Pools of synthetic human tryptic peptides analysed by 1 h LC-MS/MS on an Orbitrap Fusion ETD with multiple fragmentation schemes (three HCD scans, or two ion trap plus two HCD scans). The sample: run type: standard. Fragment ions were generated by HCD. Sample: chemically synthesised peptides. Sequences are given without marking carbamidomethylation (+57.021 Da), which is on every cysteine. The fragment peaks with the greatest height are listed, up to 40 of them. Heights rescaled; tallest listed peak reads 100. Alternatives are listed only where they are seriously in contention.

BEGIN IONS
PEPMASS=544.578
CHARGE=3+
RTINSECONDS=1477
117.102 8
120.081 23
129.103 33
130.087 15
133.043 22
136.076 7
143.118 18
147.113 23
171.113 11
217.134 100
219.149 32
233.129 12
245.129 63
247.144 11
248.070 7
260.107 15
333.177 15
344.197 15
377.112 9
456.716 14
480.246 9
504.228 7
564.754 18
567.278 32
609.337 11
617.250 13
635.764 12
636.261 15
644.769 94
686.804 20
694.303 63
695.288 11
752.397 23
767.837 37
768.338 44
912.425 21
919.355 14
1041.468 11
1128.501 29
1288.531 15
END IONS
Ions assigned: 147.113 -> y1 +K, 333.177 -> y3 +GE, 480.246 -> y4 +F, 567.278 -> y5 +S, 752.397 -> y7 +GK, 912.425 -> y8 +C, 456.716 -> y8 2+, 1041.468 -> y9 +E, 1128.501 -> y10 +S, 564.754 -> y10 2+, 1288.531 -> y11 +C, 644.769 -> y11 2+, 694.303 -> y12 2+ +V, 767.837 -> y13 2+ +F, 245.129 -> b2 +PF, 344.197 -> b3 +V, 504.228 -> b4 +C, 129.103 -> y1-H2O, 130.087 -> y1-NH3, 635.764 -> y11-H2O 2+, 636.261 -> y11-NH3 2+, 217.134 -> a2, 219.149 -> internal FV-CO, 247.144 -> internal FV, 248.070 -> internal CS, 260.107 -> internal VC, 377.112 -> internal CSE, 120.081 -> F immonium, 133.043 -> C(cam) immonium, 768.338 -> y13 2+ M+1
Candidate: PFVCSECGKSFGEK
Probability correct: 99%
Chemical formula: C70H106N18O23S2
Calculated mass: 1630.7120 Da
Explained intensity: 87%
Precursor neutral mass: 1630.712 Da